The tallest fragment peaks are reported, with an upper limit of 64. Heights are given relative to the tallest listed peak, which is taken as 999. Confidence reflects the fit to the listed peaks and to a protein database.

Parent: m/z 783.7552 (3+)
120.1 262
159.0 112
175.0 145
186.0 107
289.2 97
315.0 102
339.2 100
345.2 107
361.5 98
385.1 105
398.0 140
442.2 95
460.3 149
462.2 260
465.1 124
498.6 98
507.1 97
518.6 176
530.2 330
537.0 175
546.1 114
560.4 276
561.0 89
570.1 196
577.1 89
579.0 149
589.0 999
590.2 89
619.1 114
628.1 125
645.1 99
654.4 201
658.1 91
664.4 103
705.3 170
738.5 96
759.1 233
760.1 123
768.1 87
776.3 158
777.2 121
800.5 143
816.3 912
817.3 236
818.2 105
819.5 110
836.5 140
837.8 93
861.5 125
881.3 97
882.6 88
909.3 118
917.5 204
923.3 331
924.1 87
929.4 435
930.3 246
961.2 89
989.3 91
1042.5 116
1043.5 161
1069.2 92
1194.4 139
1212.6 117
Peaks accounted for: y(1) +R = 175.0, y(4) +QNL = 530.2, y(7) +GND = 816.3, y(8) +L = 929.4, y(8)²⁺ = 465.1, y(9) +L = 1042.5, y(11) +GL = 1212.6, b(6) = 705.3, b(7) +A = 776.3, b(8) +F = 923.3, b(8)²⁺ = 462.2, b(12)²⁺ = 654.4, y(3)-NH3 = 385.1, b(10)-H2O²⁺ = 560.4, b(11)-H2O²⁺ = 589.0, imm. F = 120.1, y(7) M+1 = 817.3, b(8) M+1 = 924.1, y(8) M+1 = 930.3
Interpretation: HPEDLIAFLTGLLLGNDQNLR (prob. 99%)
Formula: C105H169N29O32
Share of listed intensity explained: 51%
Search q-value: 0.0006
Protein match: Integrator complex subunit 2 (IntS2, Q9VX31)
Species: Drosophila melanogaster

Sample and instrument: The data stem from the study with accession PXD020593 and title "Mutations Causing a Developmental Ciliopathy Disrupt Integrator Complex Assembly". Organisms in this study: Drosophila melanogaster and Homo sapiens. The protease here was trypsin. Mass spectrometer used: Orbitrap Fusion. Fragment m/z values are accurate only to about 0.5.